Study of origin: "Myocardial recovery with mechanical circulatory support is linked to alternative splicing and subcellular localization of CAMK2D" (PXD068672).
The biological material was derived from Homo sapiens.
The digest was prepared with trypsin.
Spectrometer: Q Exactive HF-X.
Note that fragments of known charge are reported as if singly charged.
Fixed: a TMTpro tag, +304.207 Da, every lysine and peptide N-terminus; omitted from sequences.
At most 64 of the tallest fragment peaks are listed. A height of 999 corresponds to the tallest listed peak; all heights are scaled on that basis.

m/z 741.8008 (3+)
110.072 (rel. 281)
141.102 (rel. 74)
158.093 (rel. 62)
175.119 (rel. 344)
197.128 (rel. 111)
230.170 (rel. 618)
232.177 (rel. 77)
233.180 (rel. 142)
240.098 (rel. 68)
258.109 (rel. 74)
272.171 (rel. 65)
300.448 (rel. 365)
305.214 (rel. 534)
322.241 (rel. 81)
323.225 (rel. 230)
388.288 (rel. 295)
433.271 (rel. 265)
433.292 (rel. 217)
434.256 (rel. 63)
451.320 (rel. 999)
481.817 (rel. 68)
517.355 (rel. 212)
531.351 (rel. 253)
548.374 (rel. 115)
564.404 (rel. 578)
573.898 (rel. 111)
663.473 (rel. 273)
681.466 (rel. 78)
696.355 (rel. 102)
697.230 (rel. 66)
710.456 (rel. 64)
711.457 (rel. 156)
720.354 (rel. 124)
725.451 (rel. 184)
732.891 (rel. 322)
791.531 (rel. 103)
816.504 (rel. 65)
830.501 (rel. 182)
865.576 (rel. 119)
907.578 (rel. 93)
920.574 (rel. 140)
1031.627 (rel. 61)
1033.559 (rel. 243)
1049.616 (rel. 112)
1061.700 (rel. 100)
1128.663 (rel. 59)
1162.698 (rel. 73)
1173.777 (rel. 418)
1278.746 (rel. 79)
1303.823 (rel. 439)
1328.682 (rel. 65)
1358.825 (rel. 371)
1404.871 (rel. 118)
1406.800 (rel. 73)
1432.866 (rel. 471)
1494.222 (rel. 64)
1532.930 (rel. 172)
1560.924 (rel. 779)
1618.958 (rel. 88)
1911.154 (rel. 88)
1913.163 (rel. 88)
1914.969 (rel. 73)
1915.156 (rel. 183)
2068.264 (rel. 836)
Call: QKPVLEEQVIK
Match confidence: very high
Error: -0.6 ppm; Share of listed intensity explained: 50%; Bonds covered: 10 of 10; Protein match: Kinectin (KTN1, Q86UP2); Residues: 121-131; Organism: Homo sapiens
Peak identities:
ion	m/z
int. PV	197.128
int. EQ-H2O	240.098
int. EQ	258.109
intact tag	305.214
b1	433.271
b2++	433.292
y1	451.320
b3++	481.817
b4++	531.351
y2	564.404
y3	663.473
int. PVLEEQ	696.355
y4	791.531
b9++	830.501
b2	865.576
y5	920.574
y6	1049.616
b4	1061.700
y7	1162.698
b6	1303.823
y9	1358.825
a7	1404.871
b7	1432.866
a8	1532.930
b8	1560.924